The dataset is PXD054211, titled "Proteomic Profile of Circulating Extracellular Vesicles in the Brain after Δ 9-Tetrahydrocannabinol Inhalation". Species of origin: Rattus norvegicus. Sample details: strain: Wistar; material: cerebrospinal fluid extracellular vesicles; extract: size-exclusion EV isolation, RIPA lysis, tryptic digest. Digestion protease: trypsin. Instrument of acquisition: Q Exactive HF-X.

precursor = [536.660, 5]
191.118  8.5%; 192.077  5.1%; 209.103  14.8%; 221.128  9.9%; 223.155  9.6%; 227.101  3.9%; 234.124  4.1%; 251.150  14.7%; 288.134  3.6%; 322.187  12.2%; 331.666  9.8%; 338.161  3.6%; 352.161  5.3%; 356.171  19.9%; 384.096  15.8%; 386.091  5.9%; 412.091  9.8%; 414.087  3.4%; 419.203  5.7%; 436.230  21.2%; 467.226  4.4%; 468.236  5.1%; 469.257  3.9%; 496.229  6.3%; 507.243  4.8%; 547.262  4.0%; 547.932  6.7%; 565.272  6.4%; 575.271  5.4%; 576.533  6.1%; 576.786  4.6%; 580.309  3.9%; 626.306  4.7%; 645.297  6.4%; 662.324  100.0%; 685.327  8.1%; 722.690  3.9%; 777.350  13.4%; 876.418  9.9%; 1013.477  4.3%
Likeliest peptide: GTFAHLSELH[Carbamidomethyl]C[Carbamidomethyl]DKLHVDPENFR (0.10) or GTFAHLSELHC[Carbamidomethyl]D[Carbamidomethyl]KLHVDPENFR (0.10) or GTFAHLSELHC[Carbamidomethyl]DK[Carbamidomethyl]LHVDPENFR (0.10)
The site of the modification is ambiguous.
Precursor neutral mass: 2678.264 Da
Fragment assignments, taking the likeliest candidate: y5 = 662.324; y3 = 436.230; FAH internal = 356.171; AH internal = 209.103; HL internal = 251.150; y6 = 777.350; y2 = 322.187; y7 = 876.418; y5++ = 331.666; HL-CO internal = 223.155; y4 = 565.272; y5-NH3 = 645.297; b5-H2O = 496.229; y3-NH3 = 419.203; y13+++ = 575.271; HVD internal = 352.161; y8++ = 507.243; HLSE internal = 467.226; y8 = 1013.477; y4-H2O = 547.262; y17+++ = 722.690; PE internal = 227.101; FAHL internal = 469.257; b3-H2O = 288.134